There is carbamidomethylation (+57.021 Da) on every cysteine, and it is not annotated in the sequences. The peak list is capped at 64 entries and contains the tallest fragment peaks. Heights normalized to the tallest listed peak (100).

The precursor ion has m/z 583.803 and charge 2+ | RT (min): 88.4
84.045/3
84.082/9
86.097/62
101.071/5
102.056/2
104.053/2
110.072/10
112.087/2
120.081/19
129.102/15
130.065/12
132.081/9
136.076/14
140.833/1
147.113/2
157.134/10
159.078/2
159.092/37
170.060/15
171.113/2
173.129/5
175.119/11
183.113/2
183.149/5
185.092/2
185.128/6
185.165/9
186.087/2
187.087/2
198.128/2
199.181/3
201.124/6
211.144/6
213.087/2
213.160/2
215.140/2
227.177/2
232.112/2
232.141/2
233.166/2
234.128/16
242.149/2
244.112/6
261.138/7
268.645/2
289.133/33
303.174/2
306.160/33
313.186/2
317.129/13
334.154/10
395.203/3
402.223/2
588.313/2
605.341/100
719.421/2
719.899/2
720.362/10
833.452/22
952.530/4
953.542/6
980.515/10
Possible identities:
1. WFLDPLYGR | 0.99
PTMs: none; Molecular formula: C58H79N13O13; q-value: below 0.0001; Species: Myxococcus xanthus; Neutral mass: 1165.591 Da; Stretches of unproven order: P5-L6
Peak identities: Imm-L/I (86.097), Imm-R-NH3 (112.087), Imm-F (120.081), Imm-Y (136.076), Imm-W (159.092), y1 (175.119), internal PL-CO (183.149), internal DP-CO (185.092), internal PL (211.144), internal DP (213.087), y2 (232.141), y5++ (303.174), a2 (306.160), b2 (334.154), y3 (395.203), y5-NH3 (588.313), y5 (605.341), y6 (720.362), y7 (833.452), y8 (980.515)

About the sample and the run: Source organism: Myxococcus xanthus DK 1622. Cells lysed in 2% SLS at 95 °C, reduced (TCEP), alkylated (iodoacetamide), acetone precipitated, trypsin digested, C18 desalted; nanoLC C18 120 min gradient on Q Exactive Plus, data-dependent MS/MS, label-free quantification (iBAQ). Recorded for this sample: strain: DK1622 derivative. The peptides come from proteins digested with trypsin.